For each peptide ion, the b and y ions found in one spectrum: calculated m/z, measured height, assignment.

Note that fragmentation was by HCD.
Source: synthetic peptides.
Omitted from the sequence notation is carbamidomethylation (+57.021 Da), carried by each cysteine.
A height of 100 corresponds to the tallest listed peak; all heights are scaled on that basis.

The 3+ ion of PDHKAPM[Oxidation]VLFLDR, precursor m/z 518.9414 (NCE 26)
175.119 21 y1
213.087 22 b2
239.624 1 b4^2
275.143 2 b5^2
275.653 3 y4^2
290.146 5 y2
323.669 5 b6^2
332.195 5 y5^2
350.146 6 b3
397.187 27 b7^2
403.230 22 y3
446.721 43 b8^2
455.247 2 y7^2
478.241 5 b4
503.263 48 b9^2
503.773 62 y8^2
539.292 5 y9^2
549.278 12 b5
550.298 100 y4
576.797 8 b10^2
603.339 14 y10^2
633.339 2 b11^2
646.331 1 b6
663.382 43 y5
671.869 39 y11^2
690.853 6 b12^2
729.382 23 y12^2
762.451 17 y6
793.366 2 b7
892.435 2 b8
909.486 2 y7
1005.519 1 b9
1006.539 4 y8
1077.576 4 y9
1205.671 1 y10

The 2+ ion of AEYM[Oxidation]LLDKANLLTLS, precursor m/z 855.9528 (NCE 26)
106.050 1 y1
201.087 11 b2
219.134 43 y2
320.182 33 y3
364.150 14 b3
433.266 14 y4
490.742 2 b8^2
511.186 22 b4
526.260 5 b9^2
546.350 3 y5
583.282 84 b10^2
624.270 27 b5
639.824 100 b11^2
660.393 1 y6
696.366 23 b12^2
731.430 1 y7
737.354 27 b6
746.889 60 b13^2
755.913 1 y13^2
803.431 5 b14^2
852.381 12 b7
859.525 3 y8
974.552 9 y9
980.476 4 b8
1051.513 10 b9
1087.636 6 y10
1165.556 26 b10
1200.720 4 y11
1278.640 28 b11
1347.755 2 y12
1391.724 24 b12
1492.772 7 b13

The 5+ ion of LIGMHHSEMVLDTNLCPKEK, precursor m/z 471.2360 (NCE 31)
147.113 49 y1
227.175 26 b2
251.155 12 y4^2
276.155 27 y2
284.197 4 b3
331.171 5 y5^2
387.713 5 y6^2
404.250 13 y3
444.734 21 y7^2
453.219 100 b8^2
495.258 28 y8^2
501.303 93 y4
518.739 53 b9^2
552.771 44 y9^2
568.273 20 b10^2
609.313 22 y10^2
661.334 51 y5
682.328 4 b12^2
774.418 28 y6
776.387 7 b7
888.461 18 y7
905.430 27 b8
989.508 7 y8
1036.470 28 b9

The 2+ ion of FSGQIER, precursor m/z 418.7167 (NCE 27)
175.119 10 y1
235.108 25 b2
273.156 1 y4^2
292.129 1 b3
301.666 1 y5^2
304.162 8 y2
345.182 2 y6^2
417.246 19 y3
420.188 2 b4
533.272 1 b5
545.304 8 y4
602.326 100 y5
689.358 90 y6

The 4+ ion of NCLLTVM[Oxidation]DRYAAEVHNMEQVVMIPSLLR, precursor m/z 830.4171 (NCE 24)
175.119 5 y1
275.081 25 b2
288.203 2 y2
293.190 18 y5^2
349.732 7 y6^2
388.165 16 b3
415.252 2 y7^2
464.786 5 y8^2
488.319 2 y4
501.249 7 b4
585.372 100 y5
602.297 3 b5
698.456 17 y6
721.992 3 b18^3
764.678 31 b19^3
797.701 26 b20^3
824.423 30 y21^3
829.496 39 y7
873.434 5 y22^3
906.457 7 y23^3
928.565 16 y8
940.140 13 y24^3
977.834 18 y25^3
1015.529 23 y26^3
1082.485 4 b18^2
1146.514 17 b19^2
1196.048 23 b20^2
1245.582 13 b21^2
1311.103 12 b22^2
1367.645 5 b23^2

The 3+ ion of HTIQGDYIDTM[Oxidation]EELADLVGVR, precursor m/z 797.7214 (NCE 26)
175.119 42 y1
331.209 75 y3
430.277 31 y4
480.257 11 b4
543.361 16 y5
572.767 14 b10^2
652.305 8 b6
658.388 60 y6
710.806 9 b12^2
729.425 100 y7
775.327 15 b13^2
788.898 37 y14^2
815.368 35 b7
831.869 13 b14^2
842.509 80 y8
867.388 11 b15^2
928.452 75 b8
971.552 57 y9
1043.479 40 b9
1059.488 83 b19^2
1100.595 35 y10
1144.527 34 b10

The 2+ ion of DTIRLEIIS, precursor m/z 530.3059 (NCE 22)
106.050 9 y1
217.082 1 b2
219.134 17 y2
330.166 1 b3
332.218 2 y3
364.701 4 b6^2
421.243 19 b7^2
461.261 1 y4
477.785 16 b8^2
486.267 1 b4
574.345 1 y5
599.351 1 b5
728.394 17 b6
730.446 1 y6
841.478 100 b7
843.530 2 y7
954.562 18 b8

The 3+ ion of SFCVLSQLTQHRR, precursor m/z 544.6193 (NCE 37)
175.119 22 y1
235.108 12 b2
349.196 2 y5^2
395.138 8 b3
469.768 2 y7^2
513.284 25 y8^2
569.826 55 y9^2
619.360 54 y10^2
699.375 100 y11^2